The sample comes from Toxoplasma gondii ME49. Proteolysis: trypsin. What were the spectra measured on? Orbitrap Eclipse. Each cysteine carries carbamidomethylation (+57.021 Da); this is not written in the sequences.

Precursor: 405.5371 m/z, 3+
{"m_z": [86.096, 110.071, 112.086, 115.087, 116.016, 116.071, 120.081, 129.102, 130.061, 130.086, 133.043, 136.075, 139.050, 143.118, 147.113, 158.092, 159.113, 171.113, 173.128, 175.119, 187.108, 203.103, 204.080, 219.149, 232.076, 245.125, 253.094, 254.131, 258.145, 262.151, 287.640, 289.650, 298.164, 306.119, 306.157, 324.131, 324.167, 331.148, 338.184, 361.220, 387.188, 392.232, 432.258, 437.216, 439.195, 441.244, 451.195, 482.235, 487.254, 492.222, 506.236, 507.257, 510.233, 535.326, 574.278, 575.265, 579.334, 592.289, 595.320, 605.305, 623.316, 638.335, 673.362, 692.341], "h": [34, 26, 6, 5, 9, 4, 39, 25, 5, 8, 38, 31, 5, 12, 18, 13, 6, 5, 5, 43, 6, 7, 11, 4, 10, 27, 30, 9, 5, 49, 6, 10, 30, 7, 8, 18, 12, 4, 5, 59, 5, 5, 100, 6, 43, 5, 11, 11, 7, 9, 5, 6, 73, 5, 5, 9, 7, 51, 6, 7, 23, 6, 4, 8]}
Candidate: SVHDALCAVSR (high, 99%)
Calculated mass: 1213.5874 Da | Intensity explained: 72% | Source protein: T-complex protein 1 subunit alpha (TGME49_229990, A0A125YJ02) | Location: 389-399 | Taxon: Toxoplasma gondii | Neutral mass: 1213.589 Da
Fragment assignments:
imm. L/I 86.096
imm. H 110.071
imm. R-NH3 112.086
imm. C(cam) 133.043
int AV-CO 143.118
y1-NH3 158.092
a2 159.113
int AV 171.113
y1 175.119
b2 187.108
int CA-CO 204.080
int CA 232.076
y2-NH3 245.125
int HD 253.094
int AVS 258.145
y2 262.151
y5-H2O++ 287.640
b3-H2O 306.157
int HDA 324.131
b3 324.167
y3 361.220
y4 432.258
y8-H2O++ 437.216
b4 439.195
a5 482.235
b5-H2O 492.222
y9-NH3++ 506.236
b5 510.233
y5-H2O 574.278
y5-NH3 575.265
y5 592.289
a6 595.320
b6-H2O 605.305
b6 623.316